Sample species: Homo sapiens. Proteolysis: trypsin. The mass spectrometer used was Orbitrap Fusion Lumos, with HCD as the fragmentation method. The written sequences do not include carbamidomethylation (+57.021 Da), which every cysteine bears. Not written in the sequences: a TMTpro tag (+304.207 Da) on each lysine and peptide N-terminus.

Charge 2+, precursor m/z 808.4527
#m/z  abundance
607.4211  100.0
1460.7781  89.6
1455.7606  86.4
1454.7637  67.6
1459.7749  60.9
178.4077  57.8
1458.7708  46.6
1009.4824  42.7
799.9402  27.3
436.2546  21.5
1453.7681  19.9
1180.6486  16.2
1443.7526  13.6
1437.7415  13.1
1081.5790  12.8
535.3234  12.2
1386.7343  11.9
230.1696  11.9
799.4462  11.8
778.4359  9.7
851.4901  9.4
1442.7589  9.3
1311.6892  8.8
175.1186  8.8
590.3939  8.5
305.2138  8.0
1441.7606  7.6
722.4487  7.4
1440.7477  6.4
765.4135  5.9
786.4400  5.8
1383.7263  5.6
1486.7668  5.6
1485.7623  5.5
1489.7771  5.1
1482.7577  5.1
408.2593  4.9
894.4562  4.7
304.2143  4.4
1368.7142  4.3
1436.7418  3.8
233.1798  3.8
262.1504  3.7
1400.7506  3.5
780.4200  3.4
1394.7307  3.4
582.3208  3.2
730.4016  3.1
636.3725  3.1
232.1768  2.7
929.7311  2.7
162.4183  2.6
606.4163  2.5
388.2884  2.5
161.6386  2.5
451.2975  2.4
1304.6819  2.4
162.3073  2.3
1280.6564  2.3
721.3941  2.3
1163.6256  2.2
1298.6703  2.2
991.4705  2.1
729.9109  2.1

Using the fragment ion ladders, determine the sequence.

Charge 2+ and m/z 808.4527 put the neutral mass of the precursor at 1614.891 Da.

We read the y series from the C-terminus, starting from water plus a proton (19.018):
y1 175.1186: +156.1008 = R
y2 607.4211: +432.3025 = K(+304.21)
y3 722.4487: +115.0276 = D
y4 851.4901: +129.0414 = E
Between the last y ion and the whole peptide (MH+): 764.41 = residues left unassigned

The b ladder begins at 1.007 (a proton) and is read from the N-terminus:
b? 636.3725: +635.3652 = residues left unassigned
b? 765.4135: +129.0410 = E
b? 894.4562: +129.0427 = E
b? 1009.4824: +115.0262 = D
Step from the last b ion to MH+ less water: 588.41 = tentatively K(+304.21) + R, order unknown

These steps get as far as [gap 635.3652]EEDKR, leaving the gaps open.

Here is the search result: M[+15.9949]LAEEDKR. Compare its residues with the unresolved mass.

The gap of 635.3652 is [+304.2071]-M[+15.9949]LA, calculated 635.364.
Total: 1614.890 Da calculated, 1614.891 Da from the precursor.

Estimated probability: 99%
Interpreted peaks: 175.1186 (y_1) | 305.2138 (cleaved tag) | 590.3939 (y_2-NH3) | 607.4211 (y_2) | 636.3725 (b_3) | 721.3941 (b_7++) | 722.4487 (y_3) | 765.4135 (b_4) | 799.4462 (prec-H2O++) | 799.9402 (prec-NH3++) | 851.4901 (y_4) | 894.4562 (b_5) | 991.4705 (b_6-H2O) | 1009.4824 (b_6)